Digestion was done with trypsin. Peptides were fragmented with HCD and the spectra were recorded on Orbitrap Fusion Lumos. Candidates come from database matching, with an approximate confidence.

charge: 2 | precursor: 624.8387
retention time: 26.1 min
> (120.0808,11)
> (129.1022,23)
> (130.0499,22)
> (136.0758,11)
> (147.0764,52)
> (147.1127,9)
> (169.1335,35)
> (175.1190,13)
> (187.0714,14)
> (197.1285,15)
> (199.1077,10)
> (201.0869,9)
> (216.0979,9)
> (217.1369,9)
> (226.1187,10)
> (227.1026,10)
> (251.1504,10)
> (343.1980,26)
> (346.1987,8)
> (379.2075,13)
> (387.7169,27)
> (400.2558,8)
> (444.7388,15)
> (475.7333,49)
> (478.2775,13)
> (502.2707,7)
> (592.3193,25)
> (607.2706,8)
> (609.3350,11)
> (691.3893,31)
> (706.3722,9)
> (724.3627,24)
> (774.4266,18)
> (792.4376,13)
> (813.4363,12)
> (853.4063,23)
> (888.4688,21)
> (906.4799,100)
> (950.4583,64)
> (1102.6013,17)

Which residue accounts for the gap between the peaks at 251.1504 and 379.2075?
The distance between the peaks is 128.0571, which fits the residue mass of glutamine (Q), 128.0586.

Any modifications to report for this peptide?
No.

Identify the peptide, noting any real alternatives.
HLQVNVTNPVQ
Confidence in the match: 99%
Other candidates: none found

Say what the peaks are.
y1 +Q = 147.0764; y3 +PV = 343.1980; b2 +HL = 251.1504; b3 +Q = 379.2075; b4 +V = 478.2775; b5 +N = 592.3193; b6 +V = 691.3893; b6++ = 346.1987; b7 +T = 792.4376; b8 +N = 906.4799; b9++ +P = 502.2707; b10 +V = 1102.6013; y1-NH3 = 130.0499; b7-H2O = 774.4266; b7-H2O++ = 387.7169; b8-H2O = 888.4688; b8-H2O++ = 444.7388; internal PV-CO = 169.1335; internal PV = 197.1285; internal TN = 216.0979

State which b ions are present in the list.
b2, b3, b4, b5, b6, b7, b8, b9 and b10.

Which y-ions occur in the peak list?
y1 and y3.

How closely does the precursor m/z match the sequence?
Error in ppm: +0.5 (calculated m/z 624.8384).

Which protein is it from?
Unconventional myosin-Id (MYO1D, O94832), residues 959 to 969.